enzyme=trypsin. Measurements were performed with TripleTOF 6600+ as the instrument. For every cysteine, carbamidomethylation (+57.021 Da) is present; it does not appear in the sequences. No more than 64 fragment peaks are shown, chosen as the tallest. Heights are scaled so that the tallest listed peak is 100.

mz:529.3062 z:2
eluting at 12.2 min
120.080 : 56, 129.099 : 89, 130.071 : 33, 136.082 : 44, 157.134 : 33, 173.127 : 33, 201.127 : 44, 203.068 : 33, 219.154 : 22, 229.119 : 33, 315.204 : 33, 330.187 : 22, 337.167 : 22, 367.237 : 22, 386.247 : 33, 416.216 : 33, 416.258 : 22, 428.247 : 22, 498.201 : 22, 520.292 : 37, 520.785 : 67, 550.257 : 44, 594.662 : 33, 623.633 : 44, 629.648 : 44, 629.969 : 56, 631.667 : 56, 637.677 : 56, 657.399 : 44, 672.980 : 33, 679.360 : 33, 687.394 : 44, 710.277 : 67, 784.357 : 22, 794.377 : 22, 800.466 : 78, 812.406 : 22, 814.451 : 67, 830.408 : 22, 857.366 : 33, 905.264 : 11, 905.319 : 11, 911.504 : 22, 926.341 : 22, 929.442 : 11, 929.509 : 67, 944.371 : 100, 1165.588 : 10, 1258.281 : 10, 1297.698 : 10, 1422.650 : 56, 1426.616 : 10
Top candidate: KEIGPFAAPK
ID confidence: 0.99
Calculated monoisotopic mass: 1056.5968 Da | Matched intensity: 27% | Bond coverage: 8 of 9 | Measured neutral mass: 1056.598 Da | Residues the ladder does not order: P5-F6
Peak annotations: {"120.080": "imm(F)", "315.204": "y3", "386.247": "y4", "428.247": "b4", "520.292": "parent-H2O(2+)", "520.785": "parent-NH3(2+)", "687.394": "y7", "800.466": "y8", "814.451": "b8", "911.504": "b9", "929.509": "y9"}